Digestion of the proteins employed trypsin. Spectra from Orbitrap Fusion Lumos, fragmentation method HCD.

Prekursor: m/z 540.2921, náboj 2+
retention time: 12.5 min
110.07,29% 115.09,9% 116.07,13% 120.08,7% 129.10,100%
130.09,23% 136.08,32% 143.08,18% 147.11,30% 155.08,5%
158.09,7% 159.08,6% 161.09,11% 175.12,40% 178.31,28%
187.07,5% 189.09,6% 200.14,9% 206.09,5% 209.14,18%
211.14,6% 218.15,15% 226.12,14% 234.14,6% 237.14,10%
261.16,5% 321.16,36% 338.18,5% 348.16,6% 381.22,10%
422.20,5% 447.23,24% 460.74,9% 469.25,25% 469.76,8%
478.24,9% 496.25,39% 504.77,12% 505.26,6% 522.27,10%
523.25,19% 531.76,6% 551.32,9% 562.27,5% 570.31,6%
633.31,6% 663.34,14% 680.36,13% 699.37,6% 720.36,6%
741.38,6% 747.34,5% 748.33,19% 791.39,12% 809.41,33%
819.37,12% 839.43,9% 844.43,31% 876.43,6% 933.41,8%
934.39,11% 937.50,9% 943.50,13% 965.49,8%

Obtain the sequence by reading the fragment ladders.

Precursor record: m/z 540.2921 | charge 2+ | neutral mass 1078.570 Da.

From a start of water plus a proton (19.018), the y ions read from the C-terminal end:
y1 147.11: +128.09 = K
y2 218.15: +71.04 = A
y3 381.22: +163.07 = Y
y5 551.32: +170.10 = a mass that would fit A + V, or G + L/I
y6 680.36: +129.04 = E
y7 809.41: +129.05 = E
y8 937.50: +128.09 = K
Remainder from the last y ion to MH+: 142.08 = perhaps A + A

Beginning at a proton (1.007), read the b ions from the N-terminus:
b2 143.08: +142.07 = perhaps A + A
b? 699.37: +556.29 = a gap (residues unknown)
MH+ less water exceeds the last b ion by 362.20, corresponding to a gap (residues unknown)

Sequence with mass gaps: {142.07}KEE{170.10}YAK.

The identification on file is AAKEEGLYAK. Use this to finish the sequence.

142.07: AA, 142.074 by calculation
170.10: GL, 170.106 by calculation
Peptide mass: 1078.566 Da (calculated).

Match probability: 0.99
Annotation:
* 115.09 = a2
* 129.10 = y1-H2O
* 130.09 = y1-NH3
* 136.08 = imm(Y)
* 143.08 = b2
* 147.11 = y1
* 200.14 = y2-H2O
* 218.15 = y2
* 381.22 = y3
* 460.74 = y8-NH3++
* 469.25 = y8++
* 496.25 = y9-NH3++
* 504.77 = y9++
* 551.32 = y5
* 663.34 = y6-NH3
* 680.36 = y6
* 699.37 = b7
* 791.39 = y7-H2O
* 809.41 = y7
* 844.43 = b8-H2O
* 937.50 = y8